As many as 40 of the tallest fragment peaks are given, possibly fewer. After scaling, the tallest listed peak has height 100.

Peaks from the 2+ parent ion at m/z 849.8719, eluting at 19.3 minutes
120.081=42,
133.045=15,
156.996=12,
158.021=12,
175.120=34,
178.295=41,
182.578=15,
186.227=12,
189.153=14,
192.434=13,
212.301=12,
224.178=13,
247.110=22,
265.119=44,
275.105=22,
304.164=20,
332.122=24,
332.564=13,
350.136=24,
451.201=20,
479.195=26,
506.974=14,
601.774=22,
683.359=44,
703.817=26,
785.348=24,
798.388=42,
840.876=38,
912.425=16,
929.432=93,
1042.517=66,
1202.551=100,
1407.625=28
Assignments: 175.120 y1 +R, 304.164 y2 +E, 683.359 y5 +NHK, 798.388 y6 +D, 929.432 y7 +M, 1042.517 y8 +I, 1202.551 y9 +C(+57.02), 601.774 y9(2+), 703.817 y11(2+) +GF, 785.348 y12(2+) +Y, 350.136 b3 +EYG, 275.105 b2-18, 332.122 b3-18, 479.195 b4-18, 265.119 a2, 840.876 precursor-18(2+), 120.081 immonium F, 133.045 immonium C(cam)
Best match: EYGFC(+57.02)IMDNHKER (0.99)
Mods: carbamidomethylation on C5
Formula: C72H107N21O23S2
Monoisotopic mass: 1697.7290 Da
Mass error: +0.1 ppm
Bond coverage: 10 of 12
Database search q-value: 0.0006
Protein: DNA topoisomerase 1 (TOP1, P11387)

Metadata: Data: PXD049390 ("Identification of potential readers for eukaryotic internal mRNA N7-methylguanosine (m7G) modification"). Organism(s): Homo sapiens. Recorded for this sample: strain: HepG2; material: cell lysate; extract: biotinylated RNA probe streptavidin pull-down; fraction: gel band 02. Protease used: trypsin. MS instrument: Orbitrap Fusion Lumos.